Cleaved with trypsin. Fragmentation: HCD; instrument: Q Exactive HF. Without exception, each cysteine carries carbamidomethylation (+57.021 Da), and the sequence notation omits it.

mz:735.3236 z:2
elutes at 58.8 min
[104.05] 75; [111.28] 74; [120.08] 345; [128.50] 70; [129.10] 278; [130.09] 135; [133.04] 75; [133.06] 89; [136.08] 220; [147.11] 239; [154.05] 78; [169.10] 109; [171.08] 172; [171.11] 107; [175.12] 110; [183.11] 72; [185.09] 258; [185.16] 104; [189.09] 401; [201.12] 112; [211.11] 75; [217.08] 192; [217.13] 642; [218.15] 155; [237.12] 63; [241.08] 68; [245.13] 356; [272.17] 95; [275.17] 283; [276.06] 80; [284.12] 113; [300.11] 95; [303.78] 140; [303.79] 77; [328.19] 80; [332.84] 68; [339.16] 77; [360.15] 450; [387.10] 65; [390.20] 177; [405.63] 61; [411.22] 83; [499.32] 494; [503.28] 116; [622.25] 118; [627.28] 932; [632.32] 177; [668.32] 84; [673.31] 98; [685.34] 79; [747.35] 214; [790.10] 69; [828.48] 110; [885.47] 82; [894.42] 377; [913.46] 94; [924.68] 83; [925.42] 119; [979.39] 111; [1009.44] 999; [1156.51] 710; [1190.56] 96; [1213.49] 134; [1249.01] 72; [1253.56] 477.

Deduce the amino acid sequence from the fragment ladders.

Precursor m/z = 735.3236, charge = 2+, neutral mass = 1468.633 Da.

The y series goes from the C-terminus, and its starting value is water plus a proton (19.018):
y1 147.11: +128.09 = K
y2 218.15: +71.04 = A
y3 275.17: +57.02 = G
y4 390.20: +115.03 = D
y5 503.28: +113.08 = L/I
y6 632.32: +129.04 = E
y7 747.35: +115.03 = D
y8 894.42: +147.07 = F
y9 1009.44: +115.02 = D
y10 1156.51: +147.07 = F
y11 1253.56: +97.05 = P
Last y ion to MH+: 216.08 = perhaps D + T, or E + S (order unknown)

Together the steps give <gap 216.08>PFDFDELDGAK, with each open stretch written as its mass. Any L could be I.

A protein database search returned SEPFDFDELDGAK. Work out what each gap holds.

The gap of 216.08 is SE, calculated 216.075.
The whole peptide comes to 1468.636 Da, against 1468.633 measured.

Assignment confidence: near certain, 99%
Peak assignments:
| m/z | ion |
|---|---|
| 120.08 | F immonium |
| 129.10 | y1-H2O |
| 130.09 | y1-NH3 |
| 147.11 | y1 |
| 189.09 | a2 |
| 201.12 | y2-NH3 |
| 217.08 | b2 |
| 217.13 | int. PF-CO |
| 218.15 | y2 |
| 245.13 | int. PF |
| 275.17 | y3 |
| 360.15 | int. PFD |
| 390.20 | y4 |
| 503.28 | y5 |
| 622.25 | int. PFDFD |
| 627.28 | y11^2 |
| 632.32 | y6 |
| 747.35 | y7 |
| 894.42 | y8 |
| 1009.44 | y9 |
| 1156.51 | y10 |
| 1253.56 | y11 |